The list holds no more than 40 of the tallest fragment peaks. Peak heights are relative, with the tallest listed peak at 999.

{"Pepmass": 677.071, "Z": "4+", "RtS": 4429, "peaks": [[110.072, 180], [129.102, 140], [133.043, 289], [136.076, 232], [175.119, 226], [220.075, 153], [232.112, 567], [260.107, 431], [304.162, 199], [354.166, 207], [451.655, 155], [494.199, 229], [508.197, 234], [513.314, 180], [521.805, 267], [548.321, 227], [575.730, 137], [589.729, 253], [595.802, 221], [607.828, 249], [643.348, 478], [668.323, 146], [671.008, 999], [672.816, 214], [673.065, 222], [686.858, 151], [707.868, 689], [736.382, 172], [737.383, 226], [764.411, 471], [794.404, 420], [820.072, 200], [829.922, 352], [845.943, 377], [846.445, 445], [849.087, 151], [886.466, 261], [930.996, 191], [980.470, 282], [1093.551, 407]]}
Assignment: C(cam)SC(cam)YHHGLYLEAGDVILRQEER (high)
Modified residues: carbamidomethylation on C1 and carbamidomethylation on C3 | Theoretical neutral mass: 2704.2486 Da | Cleavages seen: 12 of 21 | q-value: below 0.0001 | Protein's organism: Mus musculus | Order not shown by the fragments: C3-H6, G13-D14, V15-E20
Fragment ions:
707.868: y12 2+
643.348: y11 2+
764.411: y13 2+
846.445: y14 2+ M+1
845.943: y14 2+
133.043: a1
521.805: y8 2+
589.729: b9 2+
607.828: y10 2+
508.197: b8 2+
136.076: imm(Y)
175.119: y1
673.065: parent-NH3 4+ M+1
672.816: parent-NH3 4+
820.072: y20 3+
304.162: y2
930.996: y16 2+
110.072: imm(H)
451.655: b7 2+
220.075: a2
849.087: y21 3+

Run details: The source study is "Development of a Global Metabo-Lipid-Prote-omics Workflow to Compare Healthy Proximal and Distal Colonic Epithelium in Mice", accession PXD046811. Taxonomy: Mus musculus. Sample details: genotype: wild type; health: healthy. The proteins were cleaved with trypsin. Instrument: Q Exactive HF-X (fragmentation by HCD).